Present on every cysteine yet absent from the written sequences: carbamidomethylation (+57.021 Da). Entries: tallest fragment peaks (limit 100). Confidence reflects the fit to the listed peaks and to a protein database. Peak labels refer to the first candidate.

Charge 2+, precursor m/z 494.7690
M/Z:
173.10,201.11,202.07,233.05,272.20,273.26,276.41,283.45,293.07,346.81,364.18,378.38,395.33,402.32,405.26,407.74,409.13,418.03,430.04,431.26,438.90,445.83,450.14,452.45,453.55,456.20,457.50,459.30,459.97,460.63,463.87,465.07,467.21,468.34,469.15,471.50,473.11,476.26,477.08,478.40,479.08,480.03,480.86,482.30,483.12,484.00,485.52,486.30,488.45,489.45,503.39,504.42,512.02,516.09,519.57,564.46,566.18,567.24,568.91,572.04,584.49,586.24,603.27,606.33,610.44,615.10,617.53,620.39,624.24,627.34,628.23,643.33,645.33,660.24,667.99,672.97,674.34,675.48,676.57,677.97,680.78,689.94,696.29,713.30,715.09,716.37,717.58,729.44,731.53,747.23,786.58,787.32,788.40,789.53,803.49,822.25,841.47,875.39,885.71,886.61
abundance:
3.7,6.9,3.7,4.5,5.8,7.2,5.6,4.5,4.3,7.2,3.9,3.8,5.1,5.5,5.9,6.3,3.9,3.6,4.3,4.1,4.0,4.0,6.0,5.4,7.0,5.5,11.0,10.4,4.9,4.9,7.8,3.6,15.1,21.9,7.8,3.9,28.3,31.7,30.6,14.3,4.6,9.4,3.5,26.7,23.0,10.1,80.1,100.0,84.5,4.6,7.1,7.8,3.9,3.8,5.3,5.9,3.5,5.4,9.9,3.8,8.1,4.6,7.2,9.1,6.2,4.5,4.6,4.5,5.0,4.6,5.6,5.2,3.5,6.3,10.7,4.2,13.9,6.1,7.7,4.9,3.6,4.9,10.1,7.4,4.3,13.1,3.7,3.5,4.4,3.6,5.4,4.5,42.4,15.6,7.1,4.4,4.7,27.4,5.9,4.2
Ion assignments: 405.26 y(3); 731.53 y(6); 788.40 y(7); 875.39 y(8); 201.11 b(2); 584.49 b(6); 467.21 b(5)-H2O; 468.34 b(5)-NH3; 696.29 b(7)-NH3; 173.10 a(2); 469.15 b(5)-NH3 isotope; 789.53 y(7) isotope
Suggested sequence: LSGNLVEEK - 99%
Modified residues: none
Formula: C42H73N11O16
Matched intensity: 16%
Bonds covered: 4 of 8
Observed mass: 987.523 Da
Residues the ladder does not order: N4-V6, E7-K9

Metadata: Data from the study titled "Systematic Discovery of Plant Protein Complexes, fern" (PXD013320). Organism(s): Ceratopteris richardii. Experimental condition: run type: fraction series; material: frond extract; extract: native extract, size exclusion chromatography. Protease: trypsin. Recorded on Orbitrap Fusion. Low-resolution MS/MS; allow 0.5 m/z on fragment masses.